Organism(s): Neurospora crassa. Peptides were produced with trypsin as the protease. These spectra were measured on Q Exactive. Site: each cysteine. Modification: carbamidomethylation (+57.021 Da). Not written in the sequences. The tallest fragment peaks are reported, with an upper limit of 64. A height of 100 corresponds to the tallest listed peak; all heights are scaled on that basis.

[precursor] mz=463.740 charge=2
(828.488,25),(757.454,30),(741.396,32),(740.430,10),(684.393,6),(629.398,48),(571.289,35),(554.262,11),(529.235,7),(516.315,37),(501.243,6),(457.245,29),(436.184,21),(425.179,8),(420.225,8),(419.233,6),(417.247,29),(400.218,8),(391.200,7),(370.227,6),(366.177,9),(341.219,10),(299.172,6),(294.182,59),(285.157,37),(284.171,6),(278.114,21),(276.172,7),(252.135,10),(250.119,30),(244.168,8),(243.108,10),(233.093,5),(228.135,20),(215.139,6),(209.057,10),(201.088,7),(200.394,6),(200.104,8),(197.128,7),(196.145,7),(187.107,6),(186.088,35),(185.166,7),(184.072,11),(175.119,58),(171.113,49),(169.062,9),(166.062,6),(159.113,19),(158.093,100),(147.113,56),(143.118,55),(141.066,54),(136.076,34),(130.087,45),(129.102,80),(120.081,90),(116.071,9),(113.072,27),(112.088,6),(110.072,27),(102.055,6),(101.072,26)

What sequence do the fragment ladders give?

Given a precursor m/z of 463.740 and a charge of 2+, the neutral mass equals 925.465 Da.

y ladder as read from the C-terminus, with water plus a proton (19.018) as the base:
y1 147.113: +128.095 = K
y2 294.182: +147.069 = F
y3 457.245: +163.063 = Y
y4 571.289: +114.044 = N
y6 741.396: +170.107 = a gap that may be A + V, or G + L/I (this step gives no order)
Last y ion to MH+: 185.08 = a gap that may be A + N, or G + Q (this step gives no order)

b series, N-terminal end first, starting from the mass of a proton (1.007):
b2 186.088: +185.081 = a gap that may be A + N, or G + Q (this step gives no order)
b3 243.108: +57.020 = G

Joining the ladders at b 243.108 and y 571.289: 113.08 = L/I

These steps get as far as {185.081}GLNYFK, leaving the gaps open. I and L are not distinguished.

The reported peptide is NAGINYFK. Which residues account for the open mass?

NA accounts for the 185.081 gap (calc. 185.080).
Calculated mass 925.466 Da; observed 925.465 Da.

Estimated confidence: 0.99
Peak annotations: 120.08 is immonium F, 129.10 is y1-H2O, 130.09 is y1-NH3, 136.08 is immonium Y, 147.11 is y1, 158.09 is a2, 169.06 is b2-NH3, 186.09 is b2, 243.11 is b3, 276.17 is y2-H2O, 285.16 is int(GIN), 294.18 is y2, 391.20 is int(INY), 457.25 is y3, 554.26 is y4-NH3, 571.29 is y4, 741.40 is y6